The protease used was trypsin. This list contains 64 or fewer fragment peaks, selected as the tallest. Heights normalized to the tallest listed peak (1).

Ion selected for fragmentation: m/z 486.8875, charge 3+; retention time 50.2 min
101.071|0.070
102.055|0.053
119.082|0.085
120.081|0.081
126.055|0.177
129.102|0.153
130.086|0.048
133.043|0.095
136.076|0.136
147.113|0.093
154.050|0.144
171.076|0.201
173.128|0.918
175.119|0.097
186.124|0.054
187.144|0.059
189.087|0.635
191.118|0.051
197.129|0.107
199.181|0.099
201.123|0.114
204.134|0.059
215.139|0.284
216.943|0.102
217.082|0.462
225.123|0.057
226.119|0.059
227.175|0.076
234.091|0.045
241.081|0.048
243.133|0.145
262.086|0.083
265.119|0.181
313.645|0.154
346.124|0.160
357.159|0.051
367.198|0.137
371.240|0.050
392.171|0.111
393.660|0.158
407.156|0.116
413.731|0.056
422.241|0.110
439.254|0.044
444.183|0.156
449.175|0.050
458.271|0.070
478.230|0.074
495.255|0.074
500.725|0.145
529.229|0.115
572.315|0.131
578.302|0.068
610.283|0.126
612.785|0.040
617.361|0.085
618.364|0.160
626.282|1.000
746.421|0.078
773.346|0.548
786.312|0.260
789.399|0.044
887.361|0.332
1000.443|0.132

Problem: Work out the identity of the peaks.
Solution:
  626.282 y5
  189.087 a2
  217.082 b2
  887.361 y7
  215.139 int. LT
  786.312 y6
  265.119 y4^2
  346.124 b3
  393.660 y6^2
  444.183 y7^2
  313.645 y5^2
  243.133 int. EL
  500.725 y8^2
  1000.443 y8
  529.229 y4
  392.171 y3
  197.129 int. LT-H2O
  199.181 int. LL-CO
  175.119 y1
  133.043 imm C(cam)
  262.086 int. TC(cam)
  227.175 int. LL
  187.144 int. LT-CO
  225.123 int. EL-H2O
  102.055 imm E
  234.091 int. TC(cam)-CO
  612.785 y10-H2O^2

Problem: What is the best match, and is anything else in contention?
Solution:
1) SEELLTC(cam)PHC(cam)GR 99%

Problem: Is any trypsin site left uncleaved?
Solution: None.

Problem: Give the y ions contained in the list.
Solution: y1, y3, y4, y5, y6, y7 and y8.

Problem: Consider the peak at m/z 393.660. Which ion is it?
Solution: Peak at m/z 393.660, assigned y6^2: the last 6 residues (CPHCGR), charge 2+.